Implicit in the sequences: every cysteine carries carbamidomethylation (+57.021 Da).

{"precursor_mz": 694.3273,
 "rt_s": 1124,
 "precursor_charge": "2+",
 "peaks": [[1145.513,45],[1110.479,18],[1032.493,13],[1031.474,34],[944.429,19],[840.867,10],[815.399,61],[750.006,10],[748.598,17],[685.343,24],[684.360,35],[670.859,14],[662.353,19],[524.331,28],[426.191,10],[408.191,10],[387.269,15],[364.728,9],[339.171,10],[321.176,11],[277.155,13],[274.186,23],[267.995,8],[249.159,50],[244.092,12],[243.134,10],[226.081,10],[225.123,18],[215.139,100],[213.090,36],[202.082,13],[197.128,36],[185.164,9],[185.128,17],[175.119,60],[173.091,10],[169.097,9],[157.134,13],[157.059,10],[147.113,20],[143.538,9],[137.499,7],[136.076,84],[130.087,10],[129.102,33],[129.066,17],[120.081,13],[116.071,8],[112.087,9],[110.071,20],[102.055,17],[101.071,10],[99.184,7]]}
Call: EINSEMCHIVR - 99%
Molecular formula: C56H94N18O19S2; Precursor error: +1.2 ppm; Share of listed intensity explained: 47%; Organism: Saccharomyces cerevisiae; Measured neutral mass: 1386.640 Da; Order not shown by the fragments: E1-I2
Ions assigned:
m/z 175.119: y1
m/z 274.186: y2
m/z 387.269: y3
m/z 524.331: y4
m/z 684.360: y5
m/z 815.399: y6
m/z 944.429: y7
m/z 1031.474: y8
m/z 1145.513: y9
m/z 243.134: b2
m/z 225.123: b2-18
m/z 339.171: b3-18
m/z 426.191: b4-18
m/z 102.055: a1
m/z 215.139: a2
m/z 202.082: internal NS
m/z 110.071: imm H
m/z 112.087: imm R-17

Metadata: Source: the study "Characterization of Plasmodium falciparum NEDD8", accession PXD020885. This one is from Saccharomyces cerevisiae. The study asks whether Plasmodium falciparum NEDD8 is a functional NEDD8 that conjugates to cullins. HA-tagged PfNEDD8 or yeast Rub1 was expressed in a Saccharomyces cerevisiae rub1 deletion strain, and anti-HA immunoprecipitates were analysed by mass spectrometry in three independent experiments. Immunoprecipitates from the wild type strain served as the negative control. The sample: strain: BY4741; material: anti-HA immunoprecipitate of cell lysate; genotype: rub1 deletion expressing HA-tagged P. falciparum NEDD8; treatment: anti-HA immunoprecipitation; medium: YPD; extract: in-gel tryptic digest. Digestion was done with trypsin. Spectra were acquired by HCD fragmentation; the instrument was Q Exactive HF.